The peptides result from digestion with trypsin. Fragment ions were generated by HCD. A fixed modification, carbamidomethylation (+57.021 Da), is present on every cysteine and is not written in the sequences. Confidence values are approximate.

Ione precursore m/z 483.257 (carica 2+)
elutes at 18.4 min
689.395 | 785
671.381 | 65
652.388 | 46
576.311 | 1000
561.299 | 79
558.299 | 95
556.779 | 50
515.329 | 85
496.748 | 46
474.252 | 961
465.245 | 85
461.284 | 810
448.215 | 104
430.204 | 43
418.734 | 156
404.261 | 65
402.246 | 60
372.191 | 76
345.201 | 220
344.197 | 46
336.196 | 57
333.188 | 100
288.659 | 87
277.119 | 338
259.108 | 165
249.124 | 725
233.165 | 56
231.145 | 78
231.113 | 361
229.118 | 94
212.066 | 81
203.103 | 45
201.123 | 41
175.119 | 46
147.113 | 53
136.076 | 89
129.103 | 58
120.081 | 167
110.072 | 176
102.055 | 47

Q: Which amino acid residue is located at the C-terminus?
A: Lysine, written K.

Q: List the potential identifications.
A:
#1 EFLDGTRK (confidence 99%)

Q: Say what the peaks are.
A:
147.113 y1
404.261 y3
461.284 y4
231.145 y4++
576.311 y5
288.659 y5++
689.395 y6
345.201 y6++
418.734 y7++
277.119 b2
129.103 y1-H2O
558.299 y5-H2O
671.381 y6-H2O
336.196 y6-H2O++
259.108 b2-H2O
372.191 b3-H2O
102.055 a1
249.124 a2
474.252 precursor-H2O++
201.123 internal LD-CO
229.118 internal LD
430.204 internal DGTR
120.081 imm. F

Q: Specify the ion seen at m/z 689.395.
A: m/z 689.395 is identified as y6, representing the last 6 residues (LDGTRK), charge 1+.

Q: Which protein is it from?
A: Protein PML (PML, P29590), residues 176 to 183.

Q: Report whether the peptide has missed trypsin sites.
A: 1 missed, following R7.